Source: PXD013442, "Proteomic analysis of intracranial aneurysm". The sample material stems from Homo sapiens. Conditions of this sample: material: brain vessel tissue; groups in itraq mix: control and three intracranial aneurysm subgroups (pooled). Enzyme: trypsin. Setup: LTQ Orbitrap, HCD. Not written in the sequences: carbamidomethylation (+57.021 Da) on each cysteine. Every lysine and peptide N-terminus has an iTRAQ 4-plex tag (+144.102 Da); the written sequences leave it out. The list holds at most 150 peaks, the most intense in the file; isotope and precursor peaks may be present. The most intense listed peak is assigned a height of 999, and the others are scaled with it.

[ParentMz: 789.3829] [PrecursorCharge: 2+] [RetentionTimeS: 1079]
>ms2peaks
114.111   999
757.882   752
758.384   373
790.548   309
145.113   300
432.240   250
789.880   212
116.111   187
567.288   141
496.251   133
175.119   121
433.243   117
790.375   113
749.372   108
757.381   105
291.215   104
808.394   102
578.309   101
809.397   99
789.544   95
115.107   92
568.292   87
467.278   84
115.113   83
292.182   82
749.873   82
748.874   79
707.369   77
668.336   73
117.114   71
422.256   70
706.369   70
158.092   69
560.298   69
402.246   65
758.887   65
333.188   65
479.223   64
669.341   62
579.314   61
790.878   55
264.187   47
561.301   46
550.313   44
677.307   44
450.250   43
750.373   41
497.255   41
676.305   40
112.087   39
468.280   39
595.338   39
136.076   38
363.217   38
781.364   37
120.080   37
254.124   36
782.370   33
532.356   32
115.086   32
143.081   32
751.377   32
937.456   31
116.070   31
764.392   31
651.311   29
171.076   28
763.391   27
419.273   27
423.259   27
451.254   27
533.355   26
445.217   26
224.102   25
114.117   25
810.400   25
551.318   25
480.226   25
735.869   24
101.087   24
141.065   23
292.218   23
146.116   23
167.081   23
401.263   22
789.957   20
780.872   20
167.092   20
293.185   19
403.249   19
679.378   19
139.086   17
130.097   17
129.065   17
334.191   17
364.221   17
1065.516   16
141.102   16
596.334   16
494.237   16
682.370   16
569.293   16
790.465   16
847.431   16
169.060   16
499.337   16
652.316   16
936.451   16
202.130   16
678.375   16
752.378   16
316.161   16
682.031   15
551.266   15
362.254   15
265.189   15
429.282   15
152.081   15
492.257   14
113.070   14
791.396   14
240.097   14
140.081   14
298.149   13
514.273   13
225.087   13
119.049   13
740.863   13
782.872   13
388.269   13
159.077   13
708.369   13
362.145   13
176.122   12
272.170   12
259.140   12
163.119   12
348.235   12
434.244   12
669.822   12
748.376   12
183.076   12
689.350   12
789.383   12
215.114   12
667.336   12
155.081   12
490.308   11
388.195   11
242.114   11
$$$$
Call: FASQQGM(+15.99)TAYGTR (very strong, 99%)
Elemental formula: C64[13C]3H104N19[15N]O22S; Monoisotopic mass: 1576.7426 Da; Matched intensity: 49%; Backbone bonds with an ion: 11 of 12; Source protein: Calponin-1 (CNN1, P51911); Residues: 173-185; Organism: Homo sapiens; Stretches of unproven order: G11-T12
Identified fragments:
| m/z | ion |
|---|---|
| 114.111 | reporter |
| 432.240 | b(3)-H2O |
| 116.111 | reporter |
| 567.288 | y(5) |
| 496.251 | y(4) |
| 175.119 | y(1) |
| 433.243 | b(3)-H2O isotope |
| 757.381 | precursor-CH4SO^2+ |
| 808.394 | y(8)-CH4SO |
| 578.309 | b(4) |
| 809.397 | y(8)-CH4SO isotope |
| 115.107 | reporter |
| 568.292 | y(5) isotope |
| 115.113 | reporter |
| 292.182 | b(1) |
| 668.336 | y(6) |
| 117.114 | reporter |
| 422.256 | a(3) |
| 706.369 | b(5) |
| 158.092 | y(1)-NH3 |
| 560.298 | b(4)-H2O |
| 333.188 | y(3) |
| 479.223 | y(4)-NH3 |
| 669.341 | y(6) isotope |
| 579.314 | b(4) isotope |
| 264.187 | a(1) |
| 561.301 | b(4)-H2O isotope |
| 550.313 | a(4) |
| 450.250 | b(3) |
| 497.255 | y(4) isotope |
| 112.087 | immonium R-NH3 |
| 136.076 | immonium Y |
| 363.217 | b(2) |
| 120.080 | immonium F |
| 751.377 | y(7)-CH4SO |
| 651.311 | y(6)-NH3 |
| 763.391 | b(6) |
| 423.259 | a(3) isotope |
| 451.254 | b(3) isotope |
| 114.117 | reporter |
| 810.400 | y(8)-CH4SO 2nd isotope |
| 551.318 | a(4) isotope |
| 480.226 | y(4)-NH3 isotope |
| 780.872 | precursor-NH3^2+ |
| 293.185 | b(1) isotope |
| 334.191 | y(3) isotope |
| 364.221 | b(2) isotope |
| 569.293 | y(5) 2nd isotope |
| 652.316 | y(6)-NH3 isotope |
| 678.375 | a(5) |
| 752.378 | y(7)-CH4SO isotope |
| 316.161 | y(3)-NH3 |
| 265.189 | a(1) isotope |
| 176.122 | y(1) isotope |
| 259.140 | y(2)-NH3 |
| 434.244 | b(3)-H2O 2nd isotope |
| 689.350 | b(5)-NH3 |
| 789.383 | precursor^2+ |